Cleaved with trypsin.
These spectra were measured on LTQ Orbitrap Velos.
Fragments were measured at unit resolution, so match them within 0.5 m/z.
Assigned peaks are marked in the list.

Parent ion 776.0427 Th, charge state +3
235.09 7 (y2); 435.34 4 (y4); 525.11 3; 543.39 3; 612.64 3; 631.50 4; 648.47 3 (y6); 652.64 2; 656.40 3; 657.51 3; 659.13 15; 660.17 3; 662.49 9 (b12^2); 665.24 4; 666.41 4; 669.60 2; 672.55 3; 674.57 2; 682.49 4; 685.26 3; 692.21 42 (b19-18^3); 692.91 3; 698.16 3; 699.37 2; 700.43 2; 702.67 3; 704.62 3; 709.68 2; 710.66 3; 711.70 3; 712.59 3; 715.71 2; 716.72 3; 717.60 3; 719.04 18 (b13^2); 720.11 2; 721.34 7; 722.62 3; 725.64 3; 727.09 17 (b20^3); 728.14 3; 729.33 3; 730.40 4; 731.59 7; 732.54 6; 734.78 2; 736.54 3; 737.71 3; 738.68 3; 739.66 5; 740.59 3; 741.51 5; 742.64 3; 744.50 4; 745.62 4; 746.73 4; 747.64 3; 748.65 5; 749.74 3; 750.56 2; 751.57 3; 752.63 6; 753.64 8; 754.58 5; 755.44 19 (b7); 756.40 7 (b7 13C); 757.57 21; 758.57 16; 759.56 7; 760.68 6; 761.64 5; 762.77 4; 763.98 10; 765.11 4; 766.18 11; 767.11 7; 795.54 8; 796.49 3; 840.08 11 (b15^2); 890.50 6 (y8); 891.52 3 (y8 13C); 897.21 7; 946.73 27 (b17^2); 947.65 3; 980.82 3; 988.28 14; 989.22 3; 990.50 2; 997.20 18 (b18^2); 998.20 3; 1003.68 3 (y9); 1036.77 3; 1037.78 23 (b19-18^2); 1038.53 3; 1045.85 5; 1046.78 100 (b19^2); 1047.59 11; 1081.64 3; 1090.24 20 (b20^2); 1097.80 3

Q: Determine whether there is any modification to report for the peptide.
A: No, none.

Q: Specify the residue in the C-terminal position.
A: Glutamate, i.e. E.

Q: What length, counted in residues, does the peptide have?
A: 21 amino acid residues.

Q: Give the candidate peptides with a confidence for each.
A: {"SGMHQDVPKEDVIIENVTVSE": "very strong, 99%"}

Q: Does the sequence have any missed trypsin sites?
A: 1, namely after K9.

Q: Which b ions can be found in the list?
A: b7, b12, b13, b15, b17, b18, b19 and b20.

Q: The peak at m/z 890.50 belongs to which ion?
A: Ion y8 is the peak at m/z 890.50: the last 8 residues (IENVTVSE), charge 1+.